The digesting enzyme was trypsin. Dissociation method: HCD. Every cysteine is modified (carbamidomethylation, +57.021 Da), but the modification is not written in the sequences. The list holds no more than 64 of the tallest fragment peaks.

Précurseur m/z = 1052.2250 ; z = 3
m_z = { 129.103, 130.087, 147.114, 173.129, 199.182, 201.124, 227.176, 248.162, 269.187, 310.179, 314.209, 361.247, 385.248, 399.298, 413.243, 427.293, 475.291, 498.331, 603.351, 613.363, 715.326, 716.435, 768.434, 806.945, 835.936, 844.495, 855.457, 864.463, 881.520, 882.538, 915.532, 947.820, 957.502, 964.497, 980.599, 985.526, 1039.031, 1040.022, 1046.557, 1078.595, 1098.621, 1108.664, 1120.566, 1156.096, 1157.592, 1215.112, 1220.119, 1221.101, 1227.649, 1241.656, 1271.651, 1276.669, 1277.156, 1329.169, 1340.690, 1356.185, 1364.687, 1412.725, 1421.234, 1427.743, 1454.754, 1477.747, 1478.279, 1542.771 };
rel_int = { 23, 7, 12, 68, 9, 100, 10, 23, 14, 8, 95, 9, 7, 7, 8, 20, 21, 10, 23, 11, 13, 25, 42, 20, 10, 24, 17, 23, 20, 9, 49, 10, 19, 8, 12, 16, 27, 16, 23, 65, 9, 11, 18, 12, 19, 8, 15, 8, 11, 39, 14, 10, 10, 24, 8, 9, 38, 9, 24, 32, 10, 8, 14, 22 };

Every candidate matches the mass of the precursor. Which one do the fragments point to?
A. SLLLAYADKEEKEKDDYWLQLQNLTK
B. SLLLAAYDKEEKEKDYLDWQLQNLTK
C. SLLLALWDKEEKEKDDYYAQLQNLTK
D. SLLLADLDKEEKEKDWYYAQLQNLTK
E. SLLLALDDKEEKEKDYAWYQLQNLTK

D, SLLLADLDKEEKEKDWYYAQLQNLTK.

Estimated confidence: 99%
Fragment ions: y1-H2O 129.103 | y1-NH3 130.087 | y1 147.114 | a2 173.129 | int LL-CO 199.182 | b2 201.124 | int LL 227.176 | y2 248.162 | b3 314.209 | y3 361.247 | a4 399.298 | int LLAD 413.243 | b4 427.293 | y4 475.291 | b5 498.331 | y5 603.351 | b6 613.363 | y6 716.435 | b14++ 806.945 | y13++ 835.936 | y7 844.495 | b15-H2O++ 855.457 | b15++ 864.463 | y8 915.532 | y23+++ 947.820 | b16++ 957.502 | y15++ 964.497 | b17++ 1039.031 | y9 1078.595 | b10 1098.621 | b18++ 1120.566 | b19++ 1156.096 | y18++ 1157.592 | y19++ 1215.112 | b20++ 1220.119 | b11 1227.649 | y10 1241.656 | y20++ 1271.651 | b21++ 1276.669 | y21++ 1329.169 | b22++ 1340.690 | y22++ 1364.687 | y23-NH3++ 1412.725 | y23++ 1421.234 | y11 1427.743 | y12 1542.771